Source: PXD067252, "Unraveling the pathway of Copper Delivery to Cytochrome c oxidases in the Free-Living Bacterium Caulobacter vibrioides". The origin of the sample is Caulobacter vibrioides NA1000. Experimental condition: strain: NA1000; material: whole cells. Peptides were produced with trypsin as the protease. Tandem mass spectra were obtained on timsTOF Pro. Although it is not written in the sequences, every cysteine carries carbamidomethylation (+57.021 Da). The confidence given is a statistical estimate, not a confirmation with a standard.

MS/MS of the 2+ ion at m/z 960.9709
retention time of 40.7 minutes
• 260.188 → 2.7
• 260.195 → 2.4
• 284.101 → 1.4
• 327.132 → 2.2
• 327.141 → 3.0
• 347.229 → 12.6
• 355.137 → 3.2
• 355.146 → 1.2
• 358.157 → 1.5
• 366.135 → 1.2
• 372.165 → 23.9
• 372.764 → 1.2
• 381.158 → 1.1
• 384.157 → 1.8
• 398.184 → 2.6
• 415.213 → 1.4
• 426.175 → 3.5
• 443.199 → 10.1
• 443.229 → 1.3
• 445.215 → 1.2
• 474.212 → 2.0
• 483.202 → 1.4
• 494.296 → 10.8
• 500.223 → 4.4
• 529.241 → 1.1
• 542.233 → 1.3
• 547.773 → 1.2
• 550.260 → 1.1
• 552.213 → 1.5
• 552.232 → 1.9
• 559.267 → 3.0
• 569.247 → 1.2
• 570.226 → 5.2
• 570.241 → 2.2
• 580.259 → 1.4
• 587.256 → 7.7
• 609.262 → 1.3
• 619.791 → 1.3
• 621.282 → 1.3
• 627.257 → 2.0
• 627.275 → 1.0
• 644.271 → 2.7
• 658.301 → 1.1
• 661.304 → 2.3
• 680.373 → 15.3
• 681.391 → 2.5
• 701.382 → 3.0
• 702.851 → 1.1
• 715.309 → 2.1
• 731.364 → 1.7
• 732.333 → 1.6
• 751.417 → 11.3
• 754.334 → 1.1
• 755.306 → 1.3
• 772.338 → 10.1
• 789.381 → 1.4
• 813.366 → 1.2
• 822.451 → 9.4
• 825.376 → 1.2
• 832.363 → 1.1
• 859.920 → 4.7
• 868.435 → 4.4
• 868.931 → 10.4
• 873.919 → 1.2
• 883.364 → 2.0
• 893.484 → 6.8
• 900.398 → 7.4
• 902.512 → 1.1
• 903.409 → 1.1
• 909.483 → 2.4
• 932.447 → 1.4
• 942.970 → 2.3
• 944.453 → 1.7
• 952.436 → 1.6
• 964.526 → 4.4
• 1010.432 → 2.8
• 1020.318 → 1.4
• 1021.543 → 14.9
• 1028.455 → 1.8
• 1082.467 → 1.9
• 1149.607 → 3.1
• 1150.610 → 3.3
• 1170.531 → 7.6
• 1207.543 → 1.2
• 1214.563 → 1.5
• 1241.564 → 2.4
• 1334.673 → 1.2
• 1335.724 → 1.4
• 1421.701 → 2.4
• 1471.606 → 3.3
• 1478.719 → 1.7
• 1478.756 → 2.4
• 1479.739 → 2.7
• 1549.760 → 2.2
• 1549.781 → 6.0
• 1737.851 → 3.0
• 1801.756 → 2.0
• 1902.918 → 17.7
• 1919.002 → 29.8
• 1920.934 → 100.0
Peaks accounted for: {"260.20": "y2 +IK", "347.23": "y3 +S", "494.30": "y4 +F", "680.37": "y5 +W", "751.42": "y6 +A", "822.45": "y7 +A", "893.48": "y8 +A", "964.53": "y9 +A", "1021.54": "y10 +G", "1149.61": "y11 +Q", "1334.67": "y13 +GQ", "1421.70": "y14 +S", "1478.76": "y15 +G", "1549.78": "y16 +A", "868.44": "y17^2 +W", "372.17": "b3 +ANW", "443.20": "b4 +A", "500.22": "b5 +G", "587.26": "b6 +S", "644.27": "b7 +G", "772.34": "b8 +Q", "900.40": "b9 +Q", "1028.46": "b11 +GA", "1170.53": "b13 +AA", "1241.56": "b14 +A", "702.85": "y14-17^2", "731.36": "y15-17^2", "859.92": "y17-17^2", "355.14": "b3-17", "426.18": "b4-17", "483.20": "b5-17", "569.25": "b6-18", "570.23": "b6-17", "627.26": "b7-17", "754.33": "b8-18", "755.31": "b8-17", "883.36": "b9-17", "1010.43": "b11-18", "1082.47": "b12-17", "1920.93": "prec", "1150.61": "y11 13C"}
First choice: ANWAGSGQQGAAAAWFSIK 99%
Formula: C87H125N25O25 | Calculated monoisotopic mass: 1919.9278 Da | Share of listed intensity explained: 68% | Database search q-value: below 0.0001 | From protein: Alanine--tRNA ligase (alaS, Q9A5C1) | Stretches of unproven order: A1-N2, I18-K19